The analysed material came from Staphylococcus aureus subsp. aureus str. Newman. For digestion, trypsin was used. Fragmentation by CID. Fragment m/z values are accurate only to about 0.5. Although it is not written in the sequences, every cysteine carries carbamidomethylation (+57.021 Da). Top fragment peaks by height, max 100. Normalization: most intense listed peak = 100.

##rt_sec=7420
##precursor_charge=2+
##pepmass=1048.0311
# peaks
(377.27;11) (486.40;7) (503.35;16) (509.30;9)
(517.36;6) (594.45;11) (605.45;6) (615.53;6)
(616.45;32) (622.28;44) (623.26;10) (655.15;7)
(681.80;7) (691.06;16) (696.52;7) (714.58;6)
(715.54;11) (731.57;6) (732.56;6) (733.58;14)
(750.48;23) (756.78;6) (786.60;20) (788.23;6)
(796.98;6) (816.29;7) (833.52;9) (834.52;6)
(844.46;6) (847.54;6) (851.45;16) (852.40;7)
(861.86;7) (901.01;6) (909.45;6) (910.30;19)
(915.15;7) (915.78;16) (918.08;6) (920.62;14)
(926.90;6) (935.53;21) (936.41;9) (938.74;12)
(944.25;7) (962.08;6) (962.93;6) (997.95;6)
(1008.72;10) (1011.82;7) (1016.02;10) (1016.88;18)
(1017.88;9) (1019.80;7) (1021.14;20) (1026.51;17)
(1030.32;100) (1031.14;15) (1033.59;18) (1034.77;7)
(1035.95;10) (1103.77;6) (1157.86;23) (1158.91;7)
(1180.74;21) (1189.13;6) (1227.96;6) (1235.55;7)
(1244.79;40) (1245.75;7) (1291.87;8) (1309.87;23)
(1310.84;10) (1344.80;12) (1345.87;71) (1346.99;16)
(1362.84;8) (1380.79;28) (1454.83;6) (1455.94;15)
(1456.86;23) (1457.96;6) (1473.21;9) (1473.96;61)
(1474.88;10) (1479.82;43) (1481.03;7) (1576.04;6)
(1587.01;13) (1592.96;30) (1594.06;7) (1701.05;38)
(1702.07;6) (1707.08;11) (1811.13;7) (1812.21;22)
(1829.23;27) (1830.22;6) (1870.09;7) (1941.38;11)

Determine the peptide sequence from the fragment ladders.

Given a precursor m/z of 1048.0311 and a charge of 2+, the neutral mass equals 2094.048 Da.

The y series is read from the C-terminus and starts from water plus a proton (19.018):
y? 503.35: +484.33 = unidentified residues
y? 616.45: +113.10 = L/I
y? 715.54: +99.09 = V
y? 786.60: +71.06 = A
y? 915.78: +129.18 = E
y? 1157.86: +242.08 = a gap that may be E + L/I, or K/Q + N (this step gives no order)
y? 1244.79: +86.93 = S
y? 1345.87: +101.08 = T
y? 1473.96: +128.09 = K/Q
y? 1587.01: +113.05 = L/I
y? 1701.05: +114.04 = N
y? 1829.23: +128.18 = K/Q
From the final y ion to the full peptide (MH+): 265.82 = a gap that may be E + H (this step gives no order)

b ladder (N-terminus first), start = proton (1.007):
b? 509.30: +508.29 = unidentified residues
b? 750.48: +241.18 = a gap that may be K/Q + L/I (this step gives no order)
b? 851.45: +100.97 = T
b? 938.74: +87.29 = S
b? 1180.74: +242.00 = a gap that may be E + L/I, or K/Q + N (this step gives no order)
b? 1309.87: +129.13 = E
b? 1380.79: +70.92 = A
b? 1479.82: +99.03 = V
b? 1592.96: +113.14 = L/I
b? 1707.08: +114.12 = N
b? 1870.09: +163.01 = Y
From the final b ion to the whole peptide (MH+ minus water): 206.95 = unidentified residues

Together the steps give [265.82 Da](K/Q)NL(K/Q)TS[242.00 Da]EAVLNY[206.95 Da], with each open stretch written as its mass. Read L as L or I.

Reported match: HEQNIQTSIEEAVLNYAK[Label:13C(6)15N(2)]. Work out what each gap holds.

The gap of 265.82 is HE, calculated 266.102.
The gap of 242.00 is IE, calculated 242.127.
The gap of 206.95 is AK[Label:13C(6)15N(2)], calculated 207.146.
Its calculated mass is 2094.047 Da, and the precursor gives 2094.048.

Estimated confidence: 0.99
Peaks accounted for:
* 1345.87 = y12
* 1473.96 = y13
* 1479.82 = b13
* 1244.79 = y11
* 1701.05 = y15
* 616.45 = y5
* 1592.96 = b14
* 1380.79 = b12
* 1829.23 = y16
* 1456.86 = y13-17
* 1309.87 = b11
* 750.48 = b6
* 1157.86 = y10
* 1180.74 = b10
* 786.60 = y7
* 1033.59 = b9-18
* 691.06 = b12(2+)
* 503.35 = y4
* 851.45 = b7
* 1346.99 = y12 isotope
* 915.78 = y8
* 1455.94 = y13-18
* 733.58 = b6-17
* 920.62 = b8-18
* 1587.01 = y14
* 938.74 = b8
* 715.54 = y6
* 377.27 = b3-18
* 1707.08 = b15
* 594.45 = a5
* 1310.84 = b11 isotope
* 1474.88 = y13 isotope
* 833.52 = b7-18
* 509.30 = b4
* 1362.84 = b12-18
* 915.15 = y16(2+)
* 1870.09 = b16
* 1594.06 = b14 isotope
* 1245.75 = y11 isotope
* 1158.91 = y10 isotope
* 1811.13 = y16-18
* 852.40 = b7 isotope
* 486.40 = y4-17
* 1830.22 = y16 isotope
* 1576.04 = b14-17
* 605.45 = b5-17
* 1702.07 = y15 isotope
* 732.56 = b6-18
* 1457.96 = y13-17 isotope